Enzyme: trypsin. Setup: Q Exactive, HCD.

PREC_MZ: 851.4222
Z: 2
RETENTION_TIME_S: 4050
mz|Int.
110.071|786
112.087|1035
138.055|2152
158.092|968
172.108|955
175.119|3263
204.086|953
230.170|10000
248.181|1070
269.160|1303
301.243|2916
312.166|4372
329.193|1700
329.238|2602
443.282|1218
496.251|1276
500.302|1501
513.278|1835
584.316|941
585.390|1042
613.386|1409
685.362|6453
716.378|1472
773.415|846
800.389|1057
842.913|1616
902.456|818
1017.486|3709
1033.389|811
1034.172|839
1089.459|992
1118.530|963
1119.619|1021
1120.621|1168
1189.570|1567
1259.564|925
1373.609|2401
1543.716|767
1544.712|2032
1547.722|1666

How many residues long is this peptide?
Length: 14 residues.

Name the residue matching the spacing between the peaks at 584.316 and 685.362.
The two peaks differ by 101.046; this matches threonine (T), residue mass 101.048.

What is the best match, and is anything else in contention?
[TMT6plex]-VNGLC[Carbamidomethyl]EDTAPSPGR (confidence 99%)

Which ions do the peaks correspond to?
112.09 -> imm R-NH3; 158.09 -> y1-NH3; 175.12 -> y1; 230.17 -> tag ion; 301.24 -> a1; 312.17 -> y3-NH3; 329.19 -> y3; 329.24 -> b1; 443.28 -> b2; 496.25 -> y5-NH3; 500.30 -> b3; 513.28 -> y5; 584.32 -> y6; 585.39 -> a4; 613.39 -> b4; 685.36 -> y7; 773.42 -> b5; 800.39 -> y8; 842.91 -> precursor-NH3^2+; 902.46 -> b6; 1017.49 -> b7; 1089.46 -> y10; 1118.53 -> b8; 1189.57 -> b9; 1259.56 -> y12; 1373.61 -> y13

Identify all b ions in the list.
b1, b2, b3, b4, b5, b6, b7, b8 and b9.

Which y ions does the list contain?
y1, y3, y5, y6, y7, y8, y10, y12 and y13.

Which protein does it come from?
Erbin (Erbin, Q80TH2), residues 819 to 832.